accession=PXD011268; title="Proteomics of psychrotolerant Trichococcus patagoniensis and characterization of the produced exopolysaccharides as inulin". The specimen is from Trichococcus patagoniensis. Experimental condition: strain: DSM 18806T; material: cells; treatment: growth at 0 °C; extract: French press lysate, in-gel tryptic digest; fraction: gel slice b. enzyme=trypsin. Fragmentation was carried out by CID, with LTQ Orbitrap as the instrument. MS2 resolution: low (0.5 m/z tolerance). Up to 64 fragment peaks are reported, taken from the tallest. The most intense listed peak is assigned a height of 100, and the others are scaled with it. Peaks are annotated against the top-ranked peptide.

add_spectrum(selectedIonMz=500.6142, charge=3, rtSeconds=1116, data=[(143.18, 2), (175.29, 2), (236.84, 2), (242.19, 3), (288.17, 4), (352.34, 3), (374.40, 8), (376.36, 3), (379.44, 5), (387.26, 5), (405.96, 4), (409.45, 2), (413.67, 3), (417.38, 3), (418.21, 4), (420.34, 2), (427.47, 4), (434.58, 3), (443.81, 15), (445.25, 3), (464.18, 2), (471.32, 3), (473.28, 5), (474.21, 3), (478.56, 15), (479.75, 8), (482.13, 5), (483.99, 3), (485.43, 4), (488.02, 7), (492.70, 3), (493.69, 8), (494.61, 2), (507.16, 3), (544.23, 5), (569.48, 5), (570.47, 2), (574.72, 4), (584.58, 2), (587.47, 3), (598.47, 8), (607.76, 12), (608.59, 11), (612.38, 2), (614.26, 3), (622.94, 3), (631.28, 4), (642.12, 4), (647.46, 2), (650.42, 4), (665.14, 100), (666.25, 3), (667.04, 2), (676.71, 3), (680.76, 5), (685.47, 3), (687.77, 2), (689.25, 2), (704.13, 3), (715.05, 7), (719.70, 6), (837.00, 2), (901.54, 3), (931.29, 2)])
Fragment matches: y5 at 569.48, y12^2 at 665.14, y13^2 +V at 715.05, b9 at 931.29, y5 iso1 at 570.47
Likeliest peptide: AVLEGM[+15.9949]EGKPVVVR
Certainty: probable, 95%
Molecular formula: C65H114N18O20S | Calculated mass: 1498.8177 Da | Precursor error: +2.0 ppm | Share of listed intensity explained: 32% | Protein match: Phosphoenolpyruvate-protein phosphotransferase (C8U37_10192, A0A2T5IR09) | Position in protein: 321-334 | Protein's organism: Trichococcus patagoniensis | Residues whose order the peaks leave open: L3-K9, P10-R14